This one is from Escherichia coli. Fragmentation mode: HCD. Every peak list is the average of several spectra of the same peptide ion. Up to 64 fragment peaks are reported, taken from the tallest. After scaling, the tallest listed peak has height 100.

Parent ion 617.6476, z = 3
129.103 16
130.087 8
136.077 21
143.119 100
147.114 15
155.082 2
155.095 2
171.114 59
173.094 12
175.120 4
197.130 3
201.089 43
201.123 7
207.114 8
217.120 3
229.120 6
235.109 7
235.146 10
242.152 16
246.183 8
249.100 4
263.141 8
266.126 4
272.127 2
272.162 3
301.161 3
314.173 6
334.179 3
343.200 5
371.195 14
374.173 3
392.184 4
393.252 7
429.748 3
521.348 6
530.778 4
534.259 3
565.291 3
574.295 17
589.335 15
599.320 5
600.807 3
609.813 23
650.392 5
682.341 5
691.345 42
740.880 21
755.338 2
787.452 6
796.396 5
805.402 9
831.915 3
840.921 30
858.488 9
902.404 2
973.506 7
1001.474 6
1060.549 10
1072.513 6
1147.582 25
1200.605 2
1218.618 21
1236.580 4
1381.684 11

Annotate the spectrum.
* 147.114 = y1 +K
* 246.183 = y2 +V
* 393.252 = y3 +F
* 197.130 = y3^2
* 521.348 = y4 +K
* 650.392 = y5 +E
* 787.452 = y6 +H
* 858.488 = y7 +A
* 429.748 = y7^2
* 1060.549 = y9 +SD
* 530.778 = y9^2
* 1147.582 = y10 +S
* 574.295 = y10^2
* 1218.618 = y11 +A
* 609.813 = y11^2
* 1381.684 = y12 +Y
* 691.345 = y12^2
* 740.880 = y13^2 +V
* 805.402 = y14^2 +E
* 840.921 = y15^2 +A
* 171.114 = b2 +AV
* 242.152 = b3 +A
* 371.195 = b4 +E
* 129.103 = y1-18
* 130.087 = y1-17
* 565.291 = y10-18^2
* 1200.605 = y11-18
* 600.807 = y11-18^2
* 682.341 = y12-18^2
* 796.396 = y14-18^2
* 831.915 = y15-18^2
* 143.119 = a2
* 343.200 = a4
* 173.094 = int. AE-28
* 201.089 = int. AE
* 201.123 = int. EV-28
* 207.114 = int. YA-28
* 229.120 = int. EV
* 235.109 = int. YA
* 235.146 = int. VY-28
* 263.141 = int. VY
* 334.179 = int. VYA
* 374.173 = int. EVY-18
* 392.184 = int. EVY
* 136.077 = imm. Y

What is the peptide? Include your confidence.
AVAEVYASSDAHEKFVK
Confidence in the match: very strong
Not ruled out: none

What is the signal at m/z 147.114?
m/z 147.114 is labelled y1, which refers to the last residue (K), charge 1+.

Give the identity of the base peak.
The peak at m/z 143.119 is the ion a2, which here means the first 2 residues (AV), charge 1+, minus CO.

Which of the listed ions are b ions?
b2, b3 and b4.

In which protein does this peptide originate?
Catalase-peroxidase (katG, P13029), residues 692 to 708.